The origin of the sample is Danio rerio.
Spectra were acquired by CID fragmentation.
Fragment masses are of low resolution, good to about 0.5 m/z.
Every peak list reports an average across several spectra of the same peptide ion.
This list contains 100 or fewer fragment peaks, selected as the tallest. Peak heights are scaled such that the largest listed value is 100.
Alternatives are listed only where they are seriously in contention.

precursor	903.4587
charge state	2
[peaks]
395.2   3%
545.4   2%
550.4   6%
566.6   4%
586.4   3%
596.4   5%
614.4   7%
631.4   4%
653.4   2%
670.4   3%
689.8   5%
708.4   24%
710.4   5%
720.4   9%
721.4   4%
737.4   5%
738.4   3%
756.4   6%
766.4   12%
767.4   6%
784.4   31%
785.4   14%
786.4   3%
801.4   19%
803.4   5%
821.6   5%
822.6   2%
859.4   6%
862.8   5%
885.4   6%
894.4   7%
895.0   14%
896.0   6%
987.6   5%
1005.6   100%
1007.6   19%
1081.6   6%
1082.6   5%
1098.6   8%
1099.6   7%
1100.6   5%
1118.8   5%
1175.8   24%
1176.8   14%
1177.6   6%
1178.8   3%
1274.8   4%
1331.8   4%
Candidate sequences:
- AANM[Oxidation]AGVGIPSLPSETFK 0.90
Explained intensity: 67% | Bond coverage: 7 of 17 | Stretches of unproven order: A1-A5, G8-I9, P10-S11, P13-E15, T16-K18
Fragment matches: y3 = 395.2, y6 = 708.4, y7 = 821.6, y9 = 1005.6, y11 = 1175.8, y12 = 1274.8, y13 = 1331.8, b7 = 631.4, b9 = 801.4, b12 = 1098.6, y7-H2O = 803.4, y9-H2O = 987.6, y15-H2O²⁺ = 766.4, b7-NH3 = 614.4, b8-H2O = 670.4, b9-NH3 = 784.4, b12-NH3 = 1081.6, b9-NH3 isotope = 785.4, y7 isotope = 822.6, b12-NH3 isotope = 1082.6, b12 isotope = 1099.6, y11 isotope = 1176.8